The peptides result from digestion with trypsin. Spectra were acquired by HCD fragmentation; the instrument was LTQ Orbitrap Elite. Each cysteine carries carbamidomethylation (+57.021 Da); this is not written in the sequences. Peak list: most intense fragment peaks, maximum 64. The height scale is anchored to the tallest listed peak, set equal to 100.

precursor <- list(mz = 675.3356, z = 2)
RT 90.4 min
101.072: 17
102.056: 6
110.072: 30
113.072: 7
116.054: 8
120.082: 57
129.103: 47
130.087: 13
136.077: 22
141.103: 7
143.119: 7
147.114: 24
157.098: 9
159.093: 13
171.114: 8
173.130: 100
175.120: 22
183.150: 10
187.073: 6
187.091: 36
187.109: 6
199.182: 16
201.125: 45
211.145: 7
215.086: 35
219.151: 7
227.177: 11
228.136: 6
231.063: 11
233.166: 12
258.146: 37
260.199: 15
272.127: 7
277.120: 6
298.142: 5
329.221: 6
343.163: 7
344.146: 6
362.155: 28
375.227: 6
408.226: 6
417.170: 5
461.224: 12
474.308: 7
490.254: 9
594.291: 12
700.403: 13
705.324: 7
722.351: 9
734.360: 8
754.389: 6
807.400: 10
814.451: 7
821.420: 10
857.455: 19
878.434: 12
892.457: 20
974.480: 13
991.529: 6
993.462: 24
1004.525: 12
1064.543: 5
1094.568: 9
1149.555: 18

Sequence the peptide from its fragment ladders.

The neutral mass of the precursor (m/z 675.3356, 2+) is 1348.657 Da.

y ions in order from the C-terminus, measured from water plus a proton (19.018):
y1 147.114: +128.096 = K
y2 260.199: +113.085 = L/I
y3 375.227: +115.028 = D
y4 490.254: +115.027 = D
y? 807.400: +317.146 = an unassigned stretch
y? 878.434: +71.034 = A
y? 993.462: +115.028 = D
y? 1149.555: +156.093 = a gap, perhaps R, or G + V
Last y ion to whole peptide (MH+): 200.11 = a gap, perhaps L/I + S, or T + V

From the N-terminus, the b series, with one proton (1.007) as its origin:
b2 201.125: +200.118 = a gap, perhaps L/I + S, or T + V
b3 258.146: +57.021 = G

Across the two ladders, b 258.146 to the complement of y 993.462: 99.06 = V

That gives <gap 200.118>GVDA<gap 317.146>DDLK; these steps do not settle the rest. L is written for L/I.

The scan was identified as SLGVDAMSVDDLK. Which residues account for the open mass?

SL weighs 200.116, for the gap of 200.118.
MSV weighs 317.141, for the gap of 317.146.
Whole peptide: calculated 1348.654 Da, measured 1348.657.

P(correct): 0.99
Marked peaks: y1-H2O 129.103; y1-NH3 130.087; y1 147.114; a2 173.130; b2 201.125; b3 258.146; y2 260.199; GVD internal 272.127; GVDA internal 343.163; DDL internal 344.146; y3 375.227; y4 490.254; y7 807.400; y8 878.434; y9 993.462; y11 1149.555